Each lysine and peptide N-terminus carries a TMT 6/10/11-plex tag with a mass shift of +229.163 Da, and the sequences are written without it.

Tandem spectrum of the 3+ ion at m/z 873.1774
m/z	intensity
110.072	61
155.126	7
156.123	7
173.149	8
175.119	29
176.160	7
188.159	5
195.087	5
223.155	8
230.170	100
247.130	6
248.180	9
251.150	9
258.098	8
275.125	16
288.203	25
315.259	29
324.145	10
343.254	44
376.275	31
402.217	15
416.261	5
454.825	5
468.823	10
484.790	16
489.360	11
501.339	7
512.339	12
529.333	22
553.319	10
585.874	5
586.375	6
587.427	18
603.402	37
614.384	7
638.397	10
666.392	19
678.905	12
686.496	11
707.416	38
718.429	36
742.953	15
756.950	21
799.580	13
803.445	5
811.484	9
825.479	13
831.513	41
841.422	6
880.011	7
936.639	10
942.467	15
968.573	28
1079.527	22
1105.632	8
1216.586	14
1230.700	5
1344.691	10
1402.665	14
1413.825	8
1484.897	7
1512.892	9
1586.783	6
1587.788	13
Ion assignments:
m/z 376.275: y1
m/z 489.360: y2
m/z 603.402: y3
m/z 718.429: y4
m/z 831.513: y5
m/z 416.261: y5²⁺
m/z 968.573: y6
m/z 484.790: y6²⁺
m/z 1105.632: y7
m/z 553.319: y7²⁺
m/z 587.427: b1
m/z 686.496: b2
m/z 799.580: b3
m/z 936.639: b4
m/z 468.823: b4²⁺
m/z 512.339: b5²⁺
m/z 585.874: b6²⁺
m/z 614.384: b7²⁺
m/z 678.905: b8²⁺
m/z 1413.825: b9
m/z 707.416: b9²⁺
m/z 1512.892: b10
m/z 756.950: b10²⁺
m/z 825.479: b11²⁺
m/z 586.375: y3-NH3
m/z 1484.897: a10
m/z 223.155: int(LH-CO)
m/z 247.130: int(HH-CO)
m/z 251.150: int(LH)
m/z 275.125: int(HH)
m/z 110.072: imm. H
m/z 230.170: cleaved tag
Peptide: KVLHSFGEGVHHLDNLK
Assignment confidence: high
Modified residues: only the fixed ones
Theoretical neutral mass: 2616.5109 Da
Precursor error: -0.2 ppm
Bond coverage: 16 of 16
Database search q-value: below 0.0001
Observed mass: 2616.510 Da
Order taken from the database: none

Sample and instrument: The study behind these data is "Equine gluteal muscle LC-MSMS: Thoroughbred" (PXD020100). The material is from Equus caballus. Recorded for this sample: strain: Thoroughbred; material: gluteus medius muscle; mixed groups: 5 RER-susceptible and 5 control horses in one TMT11 multiplex. Protease for the digest: trypsin. Acquired on Q Exactive HF.